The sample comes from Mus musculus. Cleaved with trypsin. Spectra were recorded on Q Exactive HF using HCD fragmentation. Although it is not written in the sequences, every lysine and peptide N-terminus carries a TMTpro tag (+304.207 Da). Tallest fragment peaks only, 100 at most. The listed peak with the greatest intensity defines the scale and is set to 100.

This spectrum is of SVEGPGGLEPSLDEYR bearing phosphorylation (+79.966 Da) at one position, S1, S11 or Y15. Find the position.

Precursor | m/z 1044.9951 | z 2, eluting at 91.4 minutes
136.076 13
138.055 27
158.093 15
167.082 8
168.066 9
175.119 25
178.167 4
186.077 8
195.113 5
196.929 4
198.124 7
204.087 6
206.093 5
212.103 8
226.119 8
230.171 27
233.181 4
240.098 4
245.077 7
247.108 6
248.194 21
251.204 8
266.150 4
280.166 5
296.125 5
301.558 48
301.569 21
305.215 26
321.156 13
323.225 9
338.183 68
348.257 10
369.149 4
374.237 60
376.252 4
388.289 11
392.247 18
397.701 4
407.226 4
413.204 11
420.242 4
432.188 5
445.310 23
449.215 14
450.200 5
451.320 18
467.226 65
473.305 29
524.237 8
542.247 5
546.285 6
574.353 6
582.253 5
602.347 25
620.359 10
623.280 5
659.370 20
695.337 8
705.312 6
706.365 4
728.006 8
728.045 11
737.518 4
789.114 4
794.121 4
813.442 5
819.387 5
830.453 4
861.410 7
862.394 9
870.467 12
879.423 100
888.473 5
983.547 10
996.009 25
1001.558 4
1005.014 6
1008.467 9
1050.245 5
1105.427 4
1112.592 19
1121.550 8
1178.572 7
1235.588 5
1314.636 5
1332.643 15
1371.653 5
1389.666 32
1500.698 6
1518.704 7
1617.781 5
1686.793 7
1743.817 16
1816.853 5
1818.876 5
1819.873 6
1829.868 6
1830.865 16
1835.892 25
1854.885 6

Site: S1. Peptide: S(ph)VEGPGGLEPSLDEYR. The site that agrees with y7 at 879.423, y12 at 1332.643 and y13 at 1389.666 is S1 and not S11. Localization to S1 is in line with y2 at 338.183, y3 at 467.226 and y7 at 879.423; localization to Y15 is not.

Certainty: 99%
Peak labels:
879.423 → y7
338.183 → y2
467.226 → y3
1389.666 → y13
473.305 → b2-H3PO4
305.215 → whole tag
175.119 → y1
602.347 → b3-H3PO4
996.009 → precursor-H3PO4++
659.370 → b4-H3PO4
1112.592 → b9-H3PO4
158.093 → y1-NH3
1332.643 → y12
449.215 → y3-H2O
136.076 → imm(Y)
321.156 → y2-NH3
870.467 → b7-H3PO4
413.204 → internal PSLD
983.547 → b8-H3PO4
862.394 → y7-NH3
1008.467 → y8
695.337 → y5
1121.550 → y9
212.103 → internal GPG
1518.704 → y14
861.410 → y7-H2O
245.077 → internal DE
1178.572 → y10
1500.698 → y14-H2O
705.312 → internal PSLDEY
1617.781 → y15
1371.653 → y13-H2O
582.253 → y4
1235.588 → y11
542.247 → internal PSLDE
813.442 → b6-H3PO4
1314.636 → y12-H2O
450.200 → y3-NH3